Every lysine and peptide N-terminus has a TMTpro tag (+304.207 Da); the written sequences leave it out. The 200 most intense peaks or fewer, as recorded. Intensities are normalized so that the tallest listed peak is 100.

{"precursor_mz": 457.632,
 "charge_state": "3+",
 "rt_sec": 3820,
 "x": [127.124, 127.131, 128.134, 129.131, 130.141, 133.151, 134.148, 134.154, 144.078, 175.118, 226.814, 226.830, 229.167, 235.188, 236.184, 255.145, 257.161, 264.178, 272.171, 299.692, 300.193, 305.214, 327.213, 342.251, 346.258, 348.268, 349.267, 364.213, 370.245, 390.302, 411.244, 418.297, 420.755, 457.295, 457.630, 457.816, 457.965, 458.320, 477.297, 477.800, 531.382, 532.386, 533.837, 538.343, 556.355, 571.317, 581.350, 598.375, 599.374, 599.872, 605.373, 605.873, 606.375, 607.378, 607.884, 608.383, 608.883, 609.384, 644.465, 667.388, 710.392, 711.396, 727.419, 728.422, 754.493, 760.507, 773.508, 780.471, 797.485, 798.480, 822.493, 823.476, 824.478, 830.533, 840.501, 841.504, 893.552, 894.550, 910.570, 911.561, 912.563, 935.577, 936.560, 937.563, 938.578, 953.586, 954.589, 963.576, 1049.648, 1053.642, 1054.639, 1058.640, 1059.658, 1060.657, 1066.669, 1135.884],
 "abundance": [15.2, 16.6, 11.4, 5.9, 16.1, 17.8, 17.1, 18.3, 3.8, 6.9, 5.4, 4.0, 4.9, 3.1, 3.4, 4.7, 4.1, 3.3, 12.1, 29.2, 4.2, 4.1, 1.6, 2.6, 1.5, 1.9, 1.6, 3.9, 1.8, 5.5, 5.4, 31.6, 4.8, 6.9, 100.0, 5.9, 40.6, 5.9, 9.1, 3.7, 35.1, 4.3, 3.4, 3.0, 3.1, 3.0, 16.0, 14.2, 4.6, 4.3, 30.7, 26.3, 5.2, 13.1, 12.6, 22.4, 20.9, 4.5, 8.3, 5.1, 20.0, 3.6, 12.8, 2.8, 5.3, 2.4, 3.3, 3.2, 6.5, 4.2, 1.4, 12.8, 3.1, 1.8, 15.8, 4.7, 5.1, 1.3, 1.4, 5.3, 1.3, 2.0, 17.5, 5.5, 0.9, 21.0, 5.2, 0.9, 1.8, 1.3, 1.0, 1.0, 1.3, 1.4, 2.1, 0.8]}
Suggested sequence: IIIEGIRPR
ID confidence: confident
Chemical formula: C56[13C]7H112N16[15N]2O15
Monoisotopic mass: 1369.8730 Da
Intensity explained: 69%
Bond coverage: 7 of 8
Annotation: 127.124 = reporter ion, 127.131 = reporter ion, 128.134 = reporter ion, 129.131 = reporter ion, 130.141 = reporter ion, 133.151 = reporter ion, 134.148 = reporter ion, 134.154 = reporter ion, 175.118 = y1+, 255.145 = y2-NH3+, 272.171 = y2+, 299.692 = y5++, 300.193 = y5++ iso1, 305.214 = tag ion, 327.213 = internal-GIR, 364.213 = y6++, 390.302 = a1+, 411.244 = y3-NH3+, 418.297 = b1+, 420.755 = y7++, 457.630 = precursor+++, 457.965 = precursor+++ iso1, 477.297 = y8++, 477.800 = y8++ iso1, 531.382 = b2+, 532.386 = b2+ iso1, 581.350 = y5-NH3+, 598.375 = y5+, 599.374 = y5+ iso1, 644.465 = b3+, 710.392 = y6-NH3+, 711.396 = y6-NH3+ iso1, 727.419 = y6+, 728.422 = y6+ iso1, 773.508 = b4+, 822.493 = y7-H2O+, 823.476 = y7-NH3+, 824.478 = y7-NH3+ iso1, 830.533 = b5+, 840.501 = y7+, 841.504 = y7+ iso1, 935.577 = y8-H2O+, 936.560 = y8-NH3+, 937.563 = y8-NH3+ iso1, 953.586 = y8+, 954.589 = y8+ iso1

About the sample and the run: The proteins underwent trypsin digestion. The experiment used Orbitrap Fusion Lumos as its mass spectrometer.